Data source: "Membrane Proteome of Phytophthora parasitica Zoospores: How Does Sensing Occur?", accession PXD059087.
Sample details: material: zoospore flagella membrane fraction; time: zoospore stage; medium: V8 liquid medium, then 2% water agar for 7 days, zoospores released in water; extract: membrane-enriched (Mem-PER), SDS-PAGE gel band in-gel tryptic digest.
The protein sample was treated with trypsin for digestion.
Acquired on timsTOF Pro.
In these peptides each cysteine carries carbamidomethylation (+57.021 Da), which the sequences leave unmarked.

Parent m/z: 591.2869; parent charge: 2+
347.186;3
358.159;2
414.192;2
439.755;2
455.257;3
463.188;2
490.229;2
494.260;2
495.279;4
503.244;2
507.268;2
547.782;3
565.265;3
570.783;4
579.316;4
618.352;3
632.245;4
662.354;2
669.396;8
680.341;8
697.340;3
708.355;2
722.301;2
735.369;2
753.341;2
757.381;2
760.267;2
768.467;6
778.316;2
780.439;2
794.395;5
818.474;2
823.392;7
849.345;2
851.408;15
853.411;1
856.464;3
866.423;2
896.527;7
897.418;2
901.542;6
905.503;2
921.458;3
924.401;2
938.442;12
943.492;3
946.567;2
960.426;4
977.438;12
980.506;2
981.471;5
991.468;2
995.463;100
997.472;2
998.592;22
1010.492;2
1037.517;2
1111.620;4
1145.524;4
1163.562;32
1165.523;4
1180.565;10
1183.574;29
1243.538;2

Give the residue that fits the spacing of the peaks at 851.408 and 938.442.
The observed gap, 87.034, agrees with the residue mass of serine (S), 87.032.

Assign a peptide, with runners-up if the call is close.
{"SVGSGNWFEAK": "99%"}

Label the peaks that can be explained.
- y4, 494.260
- y5, 680.341
- y6, 794.395
- y7, 851.408
- y8, 938.442
- y9-H2O, 977.438
- y9, 995.463

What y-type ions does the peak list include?
y4, y5, y6, y7, y8 and y9.